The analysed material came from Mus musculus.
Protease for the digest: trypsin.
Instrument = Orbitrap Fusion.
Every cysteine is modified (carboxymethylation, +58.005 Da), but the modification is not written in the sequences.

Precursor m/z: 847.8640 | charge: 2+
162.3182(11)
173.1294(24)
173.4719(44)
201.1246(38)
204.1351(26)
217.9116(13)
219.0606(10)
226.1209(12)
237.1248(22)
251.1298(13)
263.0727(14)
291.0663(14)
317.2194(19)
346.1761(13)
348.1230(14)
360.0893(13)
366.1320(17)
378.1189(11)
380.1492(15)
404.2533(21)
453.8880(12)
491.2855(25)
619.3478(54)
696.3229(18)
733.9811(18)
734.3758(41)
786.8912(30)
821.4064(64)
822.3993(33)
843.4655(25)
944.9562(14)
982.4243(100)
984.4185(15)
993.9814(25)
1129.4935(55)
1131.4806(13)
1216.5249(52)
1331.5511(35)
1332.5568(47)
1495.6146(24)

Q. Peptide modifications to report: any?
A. Yes, the following: deamidation on N9.

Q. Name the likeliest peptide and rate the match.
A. VTYDSFCSN[+0.9840]GASSIGK
Reliability: high
Other contenders: none close

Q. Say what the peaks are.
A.
a2 173.1294
b2 201.1246
y2 204.1351
y3 317.2194
b3-H2O 346.1761
int. YDS-H2O 348.1230
int. YDS 366.1320
int. TYD 380.1492
y4 404.2533
y5 491.2855
y7 619.3478
y8 734.3758
y9 821.4064
y10 982.4243
y11 1129.4935
y12 1216.5249
y13 1331.5511
y13 M+1 1332.5568

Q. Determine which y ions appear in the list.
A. y2, y3, y4, y5, y7, y8, y9, y10, y11, y12 and y13.

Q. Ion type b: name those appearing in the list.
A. b2.

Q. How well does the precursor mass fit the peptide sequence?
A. The error is -0.4 ppm, given a calculated m/z of 847.8643.

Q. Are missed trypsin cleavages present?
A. Zero.